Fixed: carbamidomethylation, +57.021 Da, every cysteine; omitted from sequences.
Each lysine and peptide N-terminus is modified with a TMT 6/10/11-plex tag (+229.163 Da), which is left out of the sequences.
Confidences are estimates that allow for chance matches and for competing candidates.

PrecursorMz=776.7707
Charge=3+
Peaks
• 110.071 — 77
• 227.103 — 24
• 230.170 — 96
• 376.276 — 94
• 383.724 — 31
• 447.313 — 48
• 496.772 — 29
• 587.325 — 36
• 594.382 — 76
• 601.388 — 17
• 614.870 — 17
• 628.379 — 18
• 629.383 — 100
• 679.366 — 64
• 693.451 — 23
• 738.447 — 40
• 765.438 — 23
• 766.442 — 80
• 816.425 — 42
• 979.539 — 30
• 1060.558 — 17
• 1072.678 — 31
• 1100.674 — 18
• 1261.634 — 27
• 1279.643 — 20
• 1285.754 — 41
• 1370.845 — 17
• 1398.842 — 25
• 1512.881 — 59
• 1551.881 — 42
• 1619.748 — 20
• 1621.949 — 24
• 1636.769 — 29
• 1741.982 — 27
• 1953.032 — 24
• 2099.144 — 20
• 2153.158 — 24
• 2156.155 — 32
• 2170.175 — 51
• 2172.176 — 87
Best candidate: ELDKGVQGLNHGMDK
How sure: confident, 99%
Competing matches: -
Mods: only the fixed ones
Formula: C92[13C]12H173N24[15N]3O30S
Monoisotopic mass: 2327.2876 Da
Share of listed intensity explained: 48%
Bonds covered: 8 of 14
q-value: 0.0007
Species: Homo sapiens
Observed mass: 2327.290 Da
Order taken from the database: E1-D3, K4-V6, G12-D14
Assigned peaks: immonium H (110.071) | whole tag (230.170) | y(1)+ (376.276) | b(3)+ (587.325) | b(7)++ (614.870) | int. DKGV (629.383) | y(4)+ (679.366) | y(5)+ (816.425) | a(6)+ (1072.678) | b(6)+ (1100.674) | b(8)+ (1285.754) | a(9)+ (1370.845) | b(9)+ (1398.842) | b(10)+ (1512.881) | y(12)+ (1741.982) | b(14)+ (1953.032)

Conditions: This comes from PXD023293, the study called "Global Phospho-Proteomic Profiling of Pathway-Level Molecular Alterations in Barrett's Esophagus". Material from Homo sapiens was analysed. Biopsies lysed in 8 M urea, homogenized, reduced/alkylated, trypsin digested, TMT-11plex labelled and pooled; offline reverse-phase fractionation (discovery cohort); TiO2 phosphopeptide enrichment; Easy nLC 1200 nanoflow LC on Q Exactive HF-X, HCD; MaxQuant search. The proteins underwent trypsin digestion. The mass spectrometer used for acquisition was Q Exactive HF-X. Note that fragments of known charge are reported as if singly charged.